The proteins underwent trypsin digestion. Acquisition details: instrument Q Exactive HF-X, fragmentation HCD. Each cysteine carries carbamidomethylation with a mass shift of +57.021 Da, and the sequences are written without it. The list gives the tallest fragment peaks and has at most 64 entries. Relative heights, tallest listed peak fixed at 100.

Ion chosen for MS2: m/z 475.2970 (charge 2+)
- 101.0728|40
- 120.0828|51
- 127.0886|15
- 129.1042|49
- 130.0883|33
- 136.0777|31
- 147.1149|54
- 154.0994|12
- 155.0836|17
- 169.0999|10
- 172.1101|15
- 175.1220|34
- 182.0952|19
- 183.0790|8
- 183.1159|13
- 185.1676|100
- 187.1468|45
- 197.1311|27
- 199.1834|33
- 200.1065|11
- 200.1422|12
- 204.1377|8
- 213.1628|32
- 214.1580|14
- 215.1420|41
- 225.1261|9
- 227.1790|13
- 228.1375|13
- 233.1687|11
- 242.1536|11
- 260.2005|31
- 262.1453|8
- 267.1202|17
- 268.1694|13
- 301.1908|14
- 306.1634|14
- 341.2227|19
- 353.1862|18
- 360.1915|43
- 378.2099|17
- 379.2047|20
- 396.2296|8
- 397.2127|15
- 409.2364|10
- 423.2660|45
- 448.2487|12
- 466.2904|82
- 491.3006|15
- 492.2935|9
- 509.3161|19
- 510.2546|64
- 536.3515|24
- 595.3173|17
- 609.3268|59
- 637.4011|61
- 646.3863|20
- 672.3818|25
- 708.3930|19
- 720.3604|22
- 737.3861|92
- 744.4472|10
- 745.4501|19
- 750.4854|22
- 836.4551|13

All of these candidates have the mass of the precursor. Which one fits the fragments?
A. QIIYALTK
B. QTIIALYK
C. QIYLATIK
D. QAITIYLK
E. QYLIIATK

Answer: D (QAITIYLK).

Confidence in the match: very high
Interpreted peaks:
m/z 101.0728: a1
m/z 129.1042: y1-H2O
m/z 130.0883: y1-NH3
m/z 136.0777: imm. Y
m/z 147.1149: y1
m/z 172.1101: a2
m/z 182.0952: b2-H2O
m/z 183.0790: b2-NH3
m/z 200.1065: b2
m/z 260.2005: y2
m/z 378.2099: int. TIY
m/z 396.2296: b4-H2O
m/z 397.2127: b4-NH3
m/z 423.2660: y3
m/z 466.2904: prec-H2O++
m/z 509.3161: b5-H2O
m/z 536.3515: y4
m/z 637.4011: y5
m/z 672.3818: b6-H2O
m/z 750.4854: y6